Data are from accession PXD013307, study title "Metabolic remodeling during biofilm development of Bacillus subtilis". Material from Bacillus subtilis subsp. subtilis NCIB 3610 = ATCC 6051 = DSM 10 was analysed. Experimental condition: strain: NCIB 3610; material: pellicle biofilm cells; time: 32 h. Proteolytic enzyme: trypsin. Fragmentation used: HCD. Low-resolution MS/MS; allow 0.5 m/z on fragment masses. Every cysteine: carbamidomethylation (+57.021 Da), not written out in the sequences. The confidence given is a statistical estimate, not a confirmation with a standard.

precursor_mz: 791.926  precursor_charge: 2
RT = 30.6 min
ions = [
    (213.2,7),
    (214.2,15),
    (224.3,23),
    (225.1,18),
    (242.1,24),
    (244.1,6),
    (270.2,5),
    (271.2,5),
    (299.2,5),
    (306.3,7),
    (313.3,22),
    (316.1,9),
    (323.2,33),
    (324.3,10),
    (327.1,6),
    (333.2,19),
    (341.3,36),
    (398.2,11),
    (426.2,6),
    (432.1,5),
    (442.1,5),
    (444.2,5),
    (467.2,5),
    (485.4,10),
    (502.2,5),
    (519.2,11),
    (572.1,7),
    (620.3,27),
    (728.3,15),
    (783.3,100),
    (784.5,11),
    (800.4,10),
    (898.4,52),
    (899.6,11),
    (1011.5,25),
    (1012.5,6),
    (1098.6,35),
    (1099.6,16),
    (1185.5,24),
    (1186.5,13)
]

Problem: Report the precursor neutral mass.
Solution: 1581.837 Da, obtained as 2 × (m/z − 1.00728).

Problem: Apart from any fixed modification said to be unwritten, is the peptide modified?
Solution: No, none to report.

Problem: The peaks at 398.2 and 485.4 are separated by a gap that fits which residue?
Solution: The gap equals 87.2 and corresponds to serine (S), which has a residue mass of 87.0.

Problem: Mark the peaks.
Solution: y3 at 333.2; y4 at 432.1; y5 at 519.2; y6 at 620.3; y7 at 783.3; y8 at 898.4; y9 at 1011.5; y10 at 1098.6; y11 at 1185.5; y14^2 at 728.3; b2 at 242.1; b3 at 341.3; b4 at 398.2; b5 at 485.4; b6 at 572.1; b8 at 800.4; y3-NH3 at 316.1; y5-NH3 at 502.2; b2-H2O at 224.3; b3-H2O at 323.2; b5-H2O at 467.2; a2 at 214.2; a3 at 313.3; y7 iso1 at 784.5; y9 iso1 at 1012.5; y10 iso1 at 1099.6; y11 iso1 at 1186.5

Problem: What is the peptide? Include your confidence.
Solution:
1) KLVGSSIDYTSVGTR	confident

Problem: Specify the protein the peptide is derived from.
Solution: Fe(3+)-citrate-binding protein YfmC (yfmC, O34348), residues 93 to 107.